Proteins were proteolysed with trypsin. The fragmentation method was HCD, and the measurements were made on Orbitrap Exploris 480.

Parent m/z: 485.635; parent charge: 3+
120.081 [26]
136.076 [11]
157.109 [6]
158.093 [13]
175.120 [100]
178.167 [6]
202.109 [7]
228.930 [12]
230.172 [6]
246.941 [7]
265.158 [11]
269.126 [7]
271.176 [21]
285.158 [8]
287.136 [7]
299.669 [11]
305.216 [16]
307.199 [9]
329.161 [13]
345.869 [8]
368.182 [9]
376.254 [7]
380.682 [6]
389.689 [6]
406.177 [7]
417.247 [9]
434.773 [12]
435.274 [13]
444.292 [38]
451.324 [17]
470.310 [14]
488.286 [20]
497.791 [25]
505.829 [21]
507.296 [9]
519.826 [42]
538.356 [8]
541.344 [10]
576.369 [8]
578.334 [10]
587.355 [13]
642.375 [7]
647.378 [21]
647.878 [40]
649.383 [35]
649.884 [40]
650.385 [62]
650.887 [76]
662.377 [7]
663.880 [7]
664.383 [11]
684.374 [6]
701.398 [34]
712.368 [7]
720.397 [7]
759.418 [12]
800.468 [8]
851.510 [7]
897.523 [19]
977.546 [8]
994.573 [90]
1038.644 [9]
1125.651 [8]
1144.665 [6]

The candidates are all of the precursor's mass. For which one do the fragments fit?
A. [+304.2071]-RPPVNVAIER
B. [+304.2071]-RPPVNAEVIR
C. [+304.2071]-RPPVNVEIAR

A fits best. Ion types: b and y; matched: 13 for A, 8 for B and 9 for C.

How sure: confident
Interpreted peaks: {"y1-H2O": 157.11, "y1-NH3": 158.09, "y1": 175.12, "b2-NH3(2+)": 271.18, "int(NVA)": 285.16, "y2-NH3": 287.14, "intact tag": 305.22, "y3": 417.25, "b5(2+)": 434.77, "y4": 488.29, "y9(2+)": 497.79, "int(PPVNV)": 507.30, "b7(2+)": 519.83, "b2-NH3": 541.34, "b8(2+)": 576.37, "int(PPVNVA)": 578.33, "y5": 587.36, "y6-NH3": 684.37, "y6": 701.40, "y7": 800.47, "b5-NH3": 851.51, "y8": 897.52, "y9-NH3": 977.55, "y9": 994.57, "b7": 1038.64}